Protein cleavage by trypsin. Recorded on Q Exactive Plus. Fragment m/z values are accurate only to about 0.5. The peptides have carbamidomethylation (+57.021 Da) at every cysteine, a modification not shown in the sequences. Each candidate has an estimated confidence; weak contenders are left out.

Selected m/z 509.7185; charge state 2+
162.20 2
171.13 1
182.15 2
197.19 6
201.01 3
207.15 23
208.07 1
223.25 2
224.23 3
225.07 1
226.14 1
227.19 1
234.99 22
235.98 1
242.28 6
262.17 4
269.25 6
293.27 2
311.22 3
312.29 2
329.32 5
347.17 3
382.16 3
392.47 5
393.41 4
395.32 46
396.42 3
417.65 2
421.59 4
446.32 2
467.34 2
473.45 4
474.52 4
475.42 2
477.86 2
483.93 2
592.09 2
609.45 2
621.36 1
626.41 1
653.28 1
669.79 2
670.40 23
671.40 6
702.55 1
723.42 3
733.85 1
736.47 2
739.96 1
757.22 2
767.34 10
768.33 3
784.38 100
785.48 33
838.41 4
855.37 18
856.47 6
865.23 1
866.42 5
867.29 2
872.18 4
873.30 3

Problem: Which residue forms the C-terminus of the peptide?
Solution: The residue is lysine (K).

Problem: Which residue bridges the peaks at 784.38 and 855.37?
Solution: Measured gap 70.99 versus residue mass 71.04: a match to alanine (A).

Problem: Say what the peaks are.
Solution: y2 262.17, y5 670.40, y6 784.38, y7 855.37, b2 234.99, b6 757.22, y6-NH3 767.34, y7-NH3 838.41, a2 207.15, y5 M+1 671.40, y6-NH3 M+1 768.33, y6 M+1 785.48, y7 M+1 856.47

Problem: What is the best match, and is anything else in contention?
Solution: YANYNMDK (confidence 99%)

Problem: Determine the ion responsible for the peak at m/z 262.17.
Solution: That peak, m/z 262.17, is y2: the last 2 residues (DK), charge 1+.

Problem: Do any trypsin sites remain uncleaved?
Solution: Zero.

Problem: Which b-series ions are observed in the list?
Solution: b2 and b6.

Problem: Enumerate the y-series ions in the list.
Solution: y2, y5, y6 and y7.